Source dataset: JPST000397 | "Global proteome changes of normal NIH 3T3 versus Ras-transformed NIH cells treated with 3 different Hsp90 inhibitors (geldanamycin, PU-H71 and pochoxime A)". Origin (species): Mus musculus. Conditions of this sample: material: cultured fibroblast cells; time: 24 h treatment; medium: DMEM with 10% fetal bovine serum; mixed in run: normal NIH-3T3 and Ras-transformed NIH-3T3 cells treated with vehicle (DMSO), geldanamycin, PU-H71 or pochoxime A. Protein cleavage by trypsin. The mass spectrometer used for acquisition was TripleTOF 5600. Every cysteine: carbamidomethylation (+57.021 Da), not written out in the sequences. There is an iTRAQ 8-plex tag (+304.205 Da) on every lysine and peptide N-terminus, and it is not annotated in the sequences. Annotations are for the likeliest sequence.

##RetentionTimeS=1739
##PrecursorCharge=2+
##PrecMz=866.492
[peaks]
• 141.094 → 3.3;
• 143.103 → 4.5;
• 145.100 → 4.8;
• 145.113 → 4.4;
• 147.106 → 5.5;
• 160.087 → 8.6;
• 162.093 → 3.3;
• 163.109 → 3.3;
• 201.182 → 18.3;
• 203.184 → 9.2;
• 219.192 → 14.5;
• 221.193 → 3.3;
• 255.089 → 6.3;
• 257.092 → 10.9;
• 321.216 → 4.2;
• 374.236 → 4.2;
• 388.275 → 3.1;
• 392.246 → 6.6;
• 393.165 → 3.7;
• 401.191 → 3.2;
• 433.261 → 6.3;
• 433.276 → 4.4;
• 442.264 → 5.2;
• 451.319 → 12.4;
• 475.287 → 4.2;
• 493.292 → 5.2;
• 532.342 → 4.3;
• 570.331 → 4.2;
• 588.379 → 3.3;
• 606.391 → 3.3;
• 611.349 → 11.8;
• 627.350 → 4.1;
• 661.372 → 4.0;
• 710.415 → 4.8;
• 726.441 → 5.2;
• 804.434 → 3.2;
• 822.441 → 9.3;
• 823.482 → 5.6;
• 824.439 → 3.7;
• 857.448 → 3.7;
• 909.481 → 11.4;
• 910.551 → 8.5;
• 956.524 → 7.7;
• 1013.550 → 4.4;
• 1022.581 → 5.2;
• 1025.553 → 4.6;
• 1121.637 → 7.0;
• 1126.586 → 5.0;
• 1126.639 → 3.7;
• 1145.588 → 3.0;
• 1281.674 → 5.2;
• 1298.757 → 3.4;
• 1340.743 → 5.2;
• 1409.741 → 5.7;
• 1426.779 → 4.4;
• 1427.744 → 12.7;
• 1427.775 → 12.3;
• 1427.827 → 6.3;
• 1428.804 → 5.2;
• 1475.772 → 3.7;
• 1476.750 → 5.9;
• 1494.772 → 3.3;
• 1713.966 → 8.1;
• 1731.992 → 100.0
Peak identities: y1 (451.319), y2 (611.349), y3 (710.415), y5 (910.551), y6 (1025.553), y7 (1126.586), y9 (1340.743), b1 (392.246), b2 (493.292), b5 (822.441), b6 (909.481), b7 (1022.581), b8 (1121.637), b9 (1281.674), b2-H2O (475.287), b5-H2O (804.434)
Possible peptides:
1. STLTDSLVCK	very strong
Modifications: only the fixed ones
Calculated monoisotopic mass: 1730.9698 Da
Matched intensity: 23%
Protein: Elongation factor 2 (Eef2, P58252)
Protein positions: 33-42
Precursor neutral mass: 1730.969 Da